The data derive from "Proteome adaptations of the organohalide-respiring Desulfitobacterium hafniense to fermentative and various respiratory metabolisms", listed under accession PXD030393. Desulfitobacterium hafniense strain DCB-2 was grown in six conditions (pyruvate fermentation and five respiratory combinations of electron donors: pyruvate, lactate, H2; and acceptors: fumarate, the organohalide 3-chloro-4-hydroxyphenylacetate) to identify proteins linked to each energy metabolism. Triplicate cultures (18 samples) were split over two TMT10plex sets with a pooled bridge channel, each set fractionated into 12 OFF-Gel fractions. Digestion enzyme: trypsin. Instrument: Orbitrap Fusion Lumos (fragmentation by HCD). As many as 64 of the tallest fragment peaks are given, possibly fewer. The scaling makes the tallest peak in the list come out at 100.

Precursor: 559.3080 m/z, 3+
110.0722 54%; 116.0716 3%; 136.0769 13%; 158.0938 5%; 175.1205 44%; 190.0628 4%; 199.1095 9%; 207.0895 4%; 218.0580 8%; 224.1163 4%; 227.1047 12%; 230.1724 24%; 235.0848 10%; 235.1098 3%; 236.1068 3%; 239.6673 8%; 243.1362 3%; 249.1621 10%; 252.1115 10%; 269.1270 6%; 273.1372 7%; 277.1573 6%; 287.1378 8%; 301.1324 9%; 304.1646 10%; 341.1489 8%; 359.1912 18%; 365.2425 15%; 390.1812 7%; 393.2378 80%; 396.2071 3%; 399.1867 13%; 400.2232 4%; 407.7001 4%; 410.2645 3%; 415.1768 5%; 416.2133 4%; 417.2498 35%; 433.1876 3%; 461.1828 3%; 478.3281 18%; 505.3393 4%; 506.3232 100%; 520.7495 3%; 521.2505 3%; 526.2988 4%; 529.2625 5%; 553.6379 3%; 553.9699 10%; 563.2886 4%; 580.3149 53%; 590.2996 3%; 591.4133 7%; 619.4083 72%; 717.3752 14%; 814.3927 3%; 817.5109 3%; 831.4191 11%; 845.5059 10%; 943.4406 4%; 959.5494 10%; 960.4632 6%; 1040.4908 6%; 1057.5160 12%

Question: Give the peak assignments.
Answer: b2 506.3232 | b1 393.2378 | b3 619.4083 | immonium H 110.0722 | y4 580.3149 | y1 175.1205 | y3 417.2498 | whole tag 230.1724 | a2 478.3281 | y5 2+ 359.1912 | a1 365.2425 | y5 717.3752 | immonium Y 136.0769 | y8 1057.5160 | int PE 227.1047 | y6 831.4191 | int NH 252.1115 | b6 959.5494 | y2 304.1646 | int YL-CO 249.1621 | b5 845.5059 | int PE-CO 199.1095 | int HY 301.1324 | int PEN 341.1489 | y2-NH3 287.1378 | int HY-CO 273.1372 | a3 591.4133 | y8-NH3 1040.4908 | y7 960.4632 | int YL 277.1573 | y1-NH3 158.0938 | int NHY 415.1768 | y8 2+ 529.2625 | int NH-CO 224.1163 | y6-NH3 2+ 407.7001 | y3-NH3 400.2232 | y7-NH3 943.4406 | y6 2+ 416.2133 | y4-NH3 563.2886 | int LE 243.1362 | y6-NH3 814.3927 | y8-NH3 2+ M+1 521.2505 | y8-NH3 2+ 520.7495 | a5 817.5109 | precursor-NH3 3+ 553.6379

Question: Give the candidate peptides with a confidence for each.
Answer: (+229.16)-YILPENHYLER (secure)

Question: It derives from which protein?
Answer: Formate dehydrogenase (Dhaf_1509, B8FP36), residues 463 to 473.

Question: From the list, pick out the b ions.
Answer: b1, b2, b3, b5 and b6.

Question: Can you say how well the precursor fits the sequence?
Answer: The mass error is +5.3 ppm, as the calculated m/z is 559.3050.

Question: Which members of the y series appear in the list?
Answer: y1, y2, y3, y4, y5, y6, y7 and y8.